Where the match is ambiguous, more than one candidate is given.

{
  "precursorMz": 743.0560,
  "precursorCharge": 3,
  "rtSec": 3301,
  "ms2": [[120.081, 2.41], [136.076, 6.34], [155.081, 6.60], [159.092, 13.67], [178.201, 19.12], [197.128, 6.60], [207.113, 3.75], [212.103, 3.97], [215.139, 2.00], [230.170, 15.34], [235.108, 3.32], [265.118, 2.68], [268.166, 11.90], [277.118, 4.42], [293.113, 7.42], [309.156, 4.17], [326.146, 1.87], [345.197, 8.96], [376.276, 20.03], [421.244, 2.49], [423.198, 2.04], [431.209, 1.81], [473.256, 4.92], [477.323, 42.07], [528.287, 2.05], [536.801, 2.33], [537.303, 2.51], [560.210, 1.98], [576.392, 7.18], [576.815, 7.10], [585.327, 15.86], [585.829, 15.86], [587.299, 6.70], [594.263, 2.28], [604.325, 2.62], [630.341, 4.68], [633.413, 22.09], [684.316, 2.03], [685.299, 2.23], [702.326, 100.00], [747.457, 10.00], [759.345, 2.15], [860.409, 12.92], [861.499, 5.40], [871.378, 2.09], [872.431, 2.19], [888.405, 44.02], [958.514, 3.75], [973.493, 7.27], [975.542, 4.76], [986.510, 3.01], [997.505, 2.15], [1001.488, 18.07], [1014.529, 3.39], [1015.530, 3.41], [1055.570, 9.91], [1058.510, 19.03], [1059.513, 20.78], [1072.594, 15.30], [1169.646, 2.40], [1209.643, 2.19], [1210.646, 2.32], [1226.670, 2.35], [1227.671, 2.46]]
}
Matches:
1. [+229.1629]-DQNDWIGPPNNNGVTK[+229.1629] 0.99
PTMs: a TMT 6/10/11-plex tag on the N-terminus and a TMT 6/10/11-plex tag on K16
Monoisotopic mass: 2226.1435 Da
Precursor mass error: +1.2 ppm
Matched intensity: 85%
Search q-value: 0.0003
Measured neutral mass: 2226.146 Da
Matched peaks: int. GP 155.081, immonium W 159.092, int. PN 212.103, tag ion 230.170, int. IGP 268.166, int. PPN 309.156, int. PNN 326.146, b(1) 345.197, y(1) 376.276, int. PPNN 423.198, b(2) 473.256, y(2) 477.323, y(8)-NH3++ 528.287, y(8)++ 536.801, y(8)++ isotope 537.303, y(3) 576.392, y(9)-NH3++ 576.815, y(9)++ 585.327, y(9)++ isotope 585.829, b(3) 587.299, int. PPNNNG 594.263, y(4) 633.413, b(4)-H2O 684.316, b(4)-NH3 685.299, b(4) 702.326, y(5) 747.457, a(5) 860.409, y(6) 861.499, b(5)-NH3 871.378, b(5) 888.405, y(7)-NH3 958.514, a(6) 973.493, y(7) 975.542, b(6) 1001.488, y(8)-NH3 1055.570, b(7) 1058.510, b(7) isotope 1059.513, y(8) 1072.594, y(9) 1169.646, y(10)-NH3 1209.643, y(10)-NH3 isotope 1210.646, y(10) 1226.670, y(10) isotope 1227.671

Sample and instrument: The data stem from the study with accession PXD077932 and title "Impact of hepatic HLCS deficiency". Organism(s): Mus musculus. Sample conditions: run type: fraction series; material: liver; genotype: Hlcs floxed; time: 24 h fasted; tmt mix: eGFP-injected control and iCre-injected Hlcs liver knockout; fraction: 14. Protein cleavage by trypsin. Instrument: Orbitrap Fusion Lumos; fragmentation: HCD.